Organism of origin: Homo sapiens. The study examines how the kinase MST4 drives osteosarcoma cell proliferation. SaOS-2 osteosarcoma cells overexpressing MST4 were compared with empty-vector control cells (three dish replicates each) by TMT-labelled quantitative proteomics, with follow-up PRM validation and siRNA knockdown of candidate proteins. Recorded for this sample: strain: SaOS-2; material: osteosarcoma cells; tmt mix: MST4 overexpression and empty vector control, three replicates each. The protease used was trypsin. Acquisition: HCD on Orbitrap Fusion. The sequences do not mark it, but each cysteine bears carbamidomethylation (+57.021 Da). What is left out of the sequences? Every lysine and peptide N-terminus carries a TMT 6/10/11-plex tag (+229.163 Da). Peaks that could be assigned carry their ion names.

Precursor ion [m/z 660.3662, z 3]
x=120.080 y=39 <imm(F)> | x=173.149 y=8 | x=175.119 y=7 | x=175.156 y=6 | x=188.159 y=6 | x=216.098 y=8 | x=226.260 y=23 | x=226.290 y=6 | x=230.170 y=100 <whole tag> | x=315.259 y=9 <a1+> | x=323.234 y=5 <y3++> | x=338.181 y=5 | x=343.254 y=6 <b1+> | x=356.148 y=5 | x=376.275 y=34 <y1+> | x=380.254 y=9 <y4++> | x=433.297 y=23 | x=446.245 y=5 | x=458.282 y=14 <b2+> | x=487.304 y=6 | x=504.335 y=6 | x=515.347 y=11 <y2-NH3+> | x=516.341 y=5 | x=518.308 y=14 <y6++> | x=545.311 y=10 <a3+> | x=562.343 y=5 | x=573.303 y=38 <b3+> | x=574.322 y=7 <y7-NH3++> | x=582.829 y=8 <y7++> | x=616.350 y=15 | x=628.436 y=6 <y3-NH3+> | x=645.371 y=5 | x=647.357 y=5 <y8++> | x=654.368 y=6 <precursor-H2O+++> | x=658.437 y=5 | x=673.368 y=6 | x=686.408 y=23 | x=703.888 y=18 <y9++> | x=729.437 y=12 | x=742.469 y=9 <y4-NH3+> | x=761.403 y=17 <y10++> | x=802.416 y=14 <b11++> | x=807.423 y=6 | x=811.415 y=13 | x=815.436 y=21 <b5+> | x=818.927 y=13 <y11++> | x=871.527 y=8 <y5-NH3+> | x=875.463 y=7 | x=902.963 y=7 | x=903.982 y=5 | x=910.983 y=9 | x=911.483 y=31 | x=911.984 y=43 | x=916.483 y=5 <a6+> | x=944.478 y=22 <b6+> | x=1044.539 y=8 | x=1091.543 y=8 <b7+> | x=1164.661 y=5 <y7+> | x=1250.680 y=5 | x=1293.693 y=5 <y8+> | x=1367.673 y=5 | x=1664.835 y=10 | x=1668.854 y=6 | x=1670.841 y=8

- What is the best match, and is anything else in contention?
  {"LDDIEEFENIRK": "firm, 99%"}

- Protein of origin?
  Anaphase-promoting complex subunit CDC26 (CDC26, Q8NHZ8), residues 13 to 24.